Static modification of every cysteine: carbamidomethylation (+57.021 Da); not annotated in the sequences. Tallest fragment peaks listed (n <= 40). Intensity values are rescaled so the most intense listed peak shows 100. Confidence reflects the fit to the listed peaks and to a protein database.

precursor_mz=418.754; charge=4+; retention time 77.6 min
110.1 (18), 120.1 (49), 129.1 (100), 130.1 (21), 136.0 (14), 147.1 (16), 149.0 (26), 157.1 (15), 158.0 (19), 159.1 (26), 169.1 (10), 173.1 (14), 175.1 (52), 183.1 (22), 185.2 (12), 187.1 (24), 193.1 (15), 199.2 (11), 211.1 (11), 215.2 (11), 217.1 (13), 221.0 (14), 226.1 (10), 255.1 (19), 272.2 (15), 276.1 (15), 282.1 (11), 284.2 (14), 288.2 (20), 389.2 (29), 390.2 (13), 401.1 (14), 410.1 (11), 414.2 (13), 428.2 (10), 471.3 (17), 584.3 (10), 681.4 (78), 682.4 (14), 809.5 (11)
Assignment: KRKPTMLVTDLTLR
Certainty: very likely
PTMs: none
Formula: C73H134N22O20S
Monoisotopic mass: 1670.9865 Da
Cleavages seen: 4 of 13
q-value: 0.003
Protein match: Catalase-peroxidase 1 (katG1, Q7A978)
Stretches of unproven order: K1-L7, V8-L11
Fragment matches:
175.1,y1 +R
288.2,y2 +L
389.2,y3 +T
428.2,b7²⁺
157.1,y1-H2O
158.0,y1-NH3

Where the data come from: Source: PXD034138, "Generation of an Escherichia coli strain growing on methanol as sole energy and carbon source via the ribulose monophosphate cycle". The sample was obtained from Escherichia coli. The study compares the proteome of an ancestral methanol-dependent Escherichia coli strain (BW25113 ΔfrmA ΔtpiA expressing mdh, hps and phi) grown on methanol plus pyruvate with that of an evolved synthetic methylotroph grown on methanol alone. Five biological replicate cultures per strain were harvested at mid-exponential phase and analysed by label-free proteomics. Recorded for this sample: material: cells. Digestion of the proteins employed trypsin. Instrument for these spectra: Orbitrap Fusion Lumos. MS2 resolution: low (0.5 m/z tolerance).